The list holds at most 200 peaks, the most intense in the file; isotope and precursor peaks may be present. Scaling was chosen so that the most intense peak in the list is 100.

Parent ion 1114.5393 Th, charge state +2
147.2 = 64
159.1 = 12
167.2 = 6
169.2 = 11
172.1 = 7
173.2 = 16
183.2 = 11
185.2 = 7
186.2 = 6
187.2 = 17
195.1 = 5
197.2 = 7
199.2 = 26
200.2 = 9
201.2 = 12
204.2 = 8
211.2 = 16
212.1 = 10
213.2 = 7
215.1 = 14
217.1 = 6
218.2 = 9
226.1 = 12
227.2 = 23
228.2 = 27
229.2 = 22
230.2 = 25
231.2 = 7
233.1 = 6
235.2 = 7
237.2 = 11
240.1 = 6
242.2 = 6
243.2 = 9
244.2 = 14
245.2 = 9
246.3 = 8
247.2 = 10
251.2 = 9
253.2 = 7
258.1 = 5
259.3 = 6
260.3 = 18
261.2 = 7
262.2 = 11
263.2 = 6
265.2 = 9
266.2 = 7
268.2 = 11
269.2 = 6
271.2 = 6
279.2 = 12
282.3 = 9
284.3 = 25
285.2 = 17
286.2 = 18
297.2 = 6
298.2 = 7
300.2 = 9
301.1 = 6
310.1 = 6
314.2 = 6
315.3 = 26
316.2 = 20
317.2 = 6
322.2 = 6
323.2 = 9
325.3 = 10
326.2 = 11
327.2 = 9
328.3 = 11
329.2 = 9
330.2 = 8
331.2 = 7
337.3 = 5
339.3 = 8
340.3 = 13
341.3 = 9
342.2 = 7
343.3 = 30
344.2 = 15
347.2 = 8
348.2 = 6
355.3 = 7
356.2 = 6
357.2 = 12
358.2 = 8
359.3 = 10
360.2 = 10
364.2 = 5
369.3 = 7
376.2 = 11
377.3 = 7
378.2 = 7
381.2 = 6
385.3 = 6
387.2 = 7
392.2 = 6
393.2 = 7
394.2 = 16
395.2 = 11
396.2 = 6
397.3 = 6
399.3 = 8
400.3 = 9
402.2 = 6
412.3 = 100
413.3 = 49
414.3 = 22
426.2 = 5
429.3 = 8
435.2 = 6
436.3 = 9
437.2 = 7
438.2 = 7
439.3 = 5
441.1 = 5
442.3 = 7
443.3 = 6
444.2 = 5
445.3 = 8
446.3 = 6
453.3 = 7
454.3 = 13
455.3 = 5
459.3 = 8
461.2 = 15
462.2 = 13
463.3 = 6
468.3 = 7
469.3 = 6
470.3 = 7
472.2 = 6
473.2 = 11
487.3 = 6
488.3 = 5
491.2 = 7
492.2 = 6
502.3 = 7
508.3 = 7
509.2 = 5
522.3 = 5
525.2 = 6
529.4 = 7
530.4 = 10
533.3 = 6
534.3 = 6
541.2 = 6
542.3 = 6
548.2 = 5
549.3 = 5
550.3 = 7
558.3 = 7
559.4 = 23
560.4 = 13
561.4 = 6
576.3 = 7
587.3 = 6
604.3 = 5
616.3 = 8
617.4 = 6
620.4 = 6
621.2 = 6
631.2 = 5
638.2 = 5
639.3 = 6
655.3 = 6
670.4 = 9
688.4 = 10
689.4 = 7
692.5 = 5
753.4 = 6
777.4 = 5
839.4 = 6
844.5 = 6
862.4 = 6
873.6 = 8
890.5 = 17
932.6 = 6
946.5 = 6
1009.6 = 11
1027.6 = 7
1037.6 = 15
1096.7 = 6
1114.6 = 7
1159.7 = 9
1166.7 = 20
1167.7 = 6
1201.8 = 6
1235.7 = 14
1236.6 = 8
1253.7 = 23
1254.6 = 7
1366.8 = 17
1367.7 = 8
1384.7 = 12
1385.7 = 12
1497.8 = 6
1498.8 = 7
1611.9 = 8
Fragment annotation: 147.2 y1, 199.2 a2, 227.2 b2, 242.2 y2-H2O, 243.2 y2-NH3, 260.3 y2, 328.3 b3, 347.2 y3, 429.3 y4-NH3, 617.4 y6, 620.4 b5-H2O, 753.4 b6, 844.5 y8, 890.5 b7, 1009.6 a8, 1037.6 b8, 1166.7 b9, 1167.7 b9 isotope, 1235.7 b10-H2O, 1236.6 b10-H2O isotope, 1253.7 b10, 1254.6 b10 isotope, 1384.7 b11, 1385.7 b11 isotope, 1497.8 b12, 1611.9 b13
Peptide call: LITYFDHFESMLNNGVSIQ (almost certain, 99%)
Modified residues: none
Formula: C101H150N24O31S
Monoisotopic mass: 2227.0620 Da
Taxon: Apis mellifera
Neutral mass: 2227.064 Da
Peptide ends: one end was not made by the enzyme
Order taken from the database: Y4-D6, N14-V16

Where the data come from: The sample material stems from Apis mellifera. Experimental condition: material: hemocytes; extract: cell-surface tryptic shaving peptides. Enzyme used for proteolysis: trypsin. MS/MS on Orbitrap Exploris 240, fragmentation by HCD. MS2 resolution: low (0.5 m/z tolerance).